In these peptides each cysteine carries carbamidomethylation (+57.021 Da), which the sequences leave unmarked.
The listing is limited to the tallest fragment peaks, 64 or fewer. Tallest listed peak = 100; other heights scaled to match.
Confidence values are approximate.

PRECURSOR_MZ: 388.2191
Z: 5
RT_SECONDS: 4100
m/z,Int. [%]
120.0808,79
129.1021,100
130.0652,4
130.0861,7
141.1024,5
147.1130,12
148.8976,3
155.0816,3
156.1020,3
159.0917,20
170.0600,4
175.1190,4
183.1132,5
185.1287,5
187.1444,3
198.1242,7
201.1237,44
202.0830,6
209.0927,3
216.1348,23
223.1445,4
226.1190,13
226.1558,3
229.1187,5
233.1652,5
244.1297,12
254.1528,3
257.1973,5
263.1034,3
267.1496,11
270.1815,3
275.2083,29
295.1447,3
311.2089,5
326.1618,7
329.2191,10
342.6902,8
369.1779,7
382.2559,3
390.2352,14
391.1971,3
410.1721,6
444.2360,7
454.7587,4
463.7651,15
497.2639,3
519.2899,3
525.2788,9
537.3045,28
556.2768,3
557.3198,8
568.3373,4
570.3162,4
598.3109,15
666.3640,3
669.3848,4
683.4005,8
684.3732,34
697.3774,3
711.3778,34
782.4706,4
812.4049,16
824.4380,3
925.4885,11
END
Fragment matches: y1 147.1130, y2 275.2083, y3 390.2352, y4 537.3045, y5 684.3732, y5(2+) 342.6902, b2 216.1348, b3 329.2191, b8(2+) 463.7651, y1-H2O 129.1021, y1-NH3 130.0861, y2-H2O 257.1973, y4-H2O 519.2899, y5-H2O 666.3640, b2-H2O 198.1242, b3-H2O 311.2089, b8-H2O(2+) 454.7587, internal-PG 155.0816, internal-DI-CO 201.1237, internal-DI 229.1187, internal-DK 244.1297, internal-PGV 254.1528, internal-FD 263.1034, internal-FF-CO 267.1496, internal-FF 295.1447, internal-PGVD 369.1779, internal-FDK 391.1971, internal-FFD 410.1721, internal-TWR 444.2360, internal-WRPG 497.2639, internal-ITWR 557.3198, immonium F 120.0808, immonium W 159.0917
Interpretation: SKITWRPGVDIFFDKK
Assignment confidence: 99%
Mods: none
Mass error: +1.1 ppm
Neutral mass: 1936.059 Da
Residues whose order the peaks leave open: S1-K2, T4-G8, V9-I11

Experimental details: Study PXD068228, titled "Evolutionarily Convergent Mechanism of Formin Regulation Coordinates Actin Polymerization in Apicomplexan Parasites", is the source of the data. Sample from Toxoplasma gondii ME49. Conditions of this sample: strain: ME49; extract: in-gel tryptic digest. Proteolysis: trypsin. The instrument used was Orbitrap Eclipse.